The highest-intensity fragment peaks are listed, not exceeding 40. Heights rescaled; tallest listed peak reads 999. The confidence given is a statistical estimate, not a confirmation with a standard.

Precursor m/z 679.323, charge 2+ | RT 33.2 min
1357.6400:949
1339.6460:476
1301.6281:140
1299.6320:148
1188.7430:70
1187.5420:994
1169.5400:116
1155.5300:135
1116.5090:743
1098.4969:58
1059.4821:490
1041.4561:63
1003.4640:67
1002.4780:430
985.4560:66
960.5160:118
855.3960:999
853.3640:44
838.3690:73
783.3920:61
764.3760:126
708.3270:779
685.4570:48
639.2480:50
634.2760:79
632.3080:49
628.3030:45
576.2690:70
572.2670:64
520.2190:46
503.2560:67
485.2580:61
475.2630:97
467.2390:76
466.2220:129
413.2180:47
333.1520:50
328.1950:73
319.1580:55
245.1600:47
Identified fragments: y3 +DGK at 319.1580, y4 +F at 466.2220, y6 +NQ at 708.3270, y7 +F at 855.3960, y8 +F at 1002.4780, y9 +G at 1059.4821, y10 +G at 1116.5090, y11 +A at 1187.5420, b6 at 503.2560, b8 +FN at 764.3760, y5-H2O at 576.2690, y7-NH3 at 838.3690, y8-NH3 at 985.4560, y9-H2O at 1041.4561, y10-H2O at 1098.4969, y11-H2O at 1169.5400, b6-H2O at 485.2580, b7-H2O at 632.3080, a6 at 475.2630, p at 1357.6400, int(AGGF) at 333.1520
Top hit: GLAGGFFNQFDGK
P(correct): 0.99
Next best: none close
Modifications: none | Calculated mass: 1356.6463 Da | Matched intensity: 78% | From protein: PhoD-like phosphatase domain-containing protein (PDIGIT_LOCUS5597, A0A9W4XTS9) | Organism: Periconia digitata | Observed mass: 1356.631 Da | Cleavage: one end was not made by the enzyme | Order not shown by the fragments: G1-L2, D11-K13

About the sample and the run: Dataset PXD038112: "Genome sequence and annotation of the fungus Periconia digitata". Species of origin: Periconia digitata. Sample details: strain: Y3 (CNCM I-4278); material: mycelium. The protein sample was treated with trypsin for digestion. Instrument of acquisition: timsTOF Pro.